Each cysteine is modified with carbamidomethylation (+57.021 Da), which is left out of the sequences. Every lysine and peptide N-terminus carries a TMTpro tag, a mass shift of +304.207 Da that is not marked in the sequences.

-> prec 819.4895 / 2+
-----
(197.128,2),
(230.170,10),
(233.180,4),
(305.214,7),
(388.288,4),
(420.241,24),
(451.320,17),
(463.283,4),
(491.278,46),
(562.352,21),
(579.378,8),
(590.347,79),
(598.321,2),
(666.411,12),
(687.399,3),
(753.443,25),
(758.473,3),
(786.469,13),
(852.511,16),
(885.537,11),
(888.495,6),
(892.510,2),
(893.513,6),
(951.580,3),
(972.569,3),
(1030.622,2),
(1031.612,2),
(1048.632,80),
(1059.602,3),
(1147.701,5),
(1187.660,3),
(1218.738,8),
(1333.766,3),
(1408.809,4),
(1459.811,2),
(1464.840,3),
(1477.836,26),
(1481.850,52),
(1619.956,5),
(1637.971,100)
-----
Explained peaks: 451.320 = y1 +K; 579.378 = y2 +Q; 666.411 = y3 +S; 753.443 = y4 +S; 852.511 = y5 +V; 951.580 = y6 +V; 1048.632 = y7 +P; 1147.701 = y8 +V; 1218.738 = y9 +A; 420.241 = b1 +D; 491.278 = b2 +A; 590.347 = b3 +V; 687.399 = b4 +P; 786.469 = b5 +V; 885.537 = b6 +V; 972.569 = b7 +S; 1059.602 = b8 +S; 1187.660 = b9 +Q; 1030.622 = y7-H2O; 1031.612 = y7-NH3; 463.283 = a2; 562.352 = a3; 758.473 = a5; 1637.971 = prec; 197.128 = int(VP); 598.321 = int(PVVSSQ); 305.214 = cleaved tag
Best candidate: DAVPVVSSQK (confidence 0.99)
Modifications: only the fixed ones
Molecular formula: C60[13C]14H126N14[15N]4O22
Explained intensity: 80%
Bond coverage: 9 of 9
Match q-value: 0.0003
From protein: non-specific serine/threonine protein kinase (ALPK3, A0A9F2MY22)
Taxon: Python bivittatus
Precursor neutral mass: 1636.964 Da
Stretches of unproven order: none

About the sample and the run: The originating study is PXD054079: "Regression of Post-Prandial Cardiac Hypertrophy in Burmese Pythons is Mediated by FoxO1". The sample was obtained from Python bivittatus. The sample: material: heart ventricle tissue; mixed: pooled feeding timepoints (TMT multiplex). Enzyme: trypsin. Instrument | Q Exactive HF-X. Processing: isotope clusters collapsed and converted to charge 1; other peaks left as measured.